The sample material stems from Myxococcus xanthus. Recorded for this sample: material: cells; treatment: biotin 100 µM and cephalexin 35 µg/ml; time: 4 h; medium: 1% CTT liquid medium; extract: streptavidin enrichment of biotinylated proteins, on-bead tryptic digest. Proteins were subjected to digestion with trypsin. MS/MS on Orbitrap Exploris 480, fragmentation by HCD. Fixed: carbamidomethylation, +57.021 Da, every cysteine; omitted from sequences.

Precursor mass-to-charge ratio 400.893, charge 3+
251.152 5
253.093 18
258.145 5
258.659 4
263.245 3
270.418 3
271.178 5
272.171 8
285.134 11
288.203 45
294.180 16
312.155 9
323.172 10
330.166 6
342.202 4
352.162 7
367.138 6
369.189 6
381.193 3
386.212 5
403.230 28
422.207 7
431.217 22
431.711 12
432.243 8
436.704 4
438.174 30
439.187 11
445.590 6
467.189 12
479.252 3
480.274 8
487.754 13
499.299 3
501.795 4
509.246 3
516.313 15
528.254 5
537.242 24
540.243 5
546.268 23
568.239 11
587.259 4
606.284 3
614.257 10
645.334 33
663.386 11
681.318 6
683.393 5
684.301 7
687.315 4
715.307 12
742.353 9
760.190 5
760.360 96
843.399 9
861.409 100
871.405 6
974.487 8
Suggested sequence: LILTDVDHFK [possible]; else IILTDVDHFK [possible]
Leucine and isoleucine cannot be told apart here.
Fragment ions, assuming the first:
294.180: y2
546.268: y4
645.334: y5
323.172: y5 2+
760.360: y6
861.409: y7
431.217: y7 2+
974.487: y8
487.754: y8 2+
528.254: y4-H2O
742.353: y6-H2O
843.399: y7-H2O
422.207: y7-H2O 2+
253.093: internal-DH
285.134: internal-HF
312.155: internal-LTD-H2O
330.166: internal-LTD
352.162: internal-VDH
467.189: internal-DVDH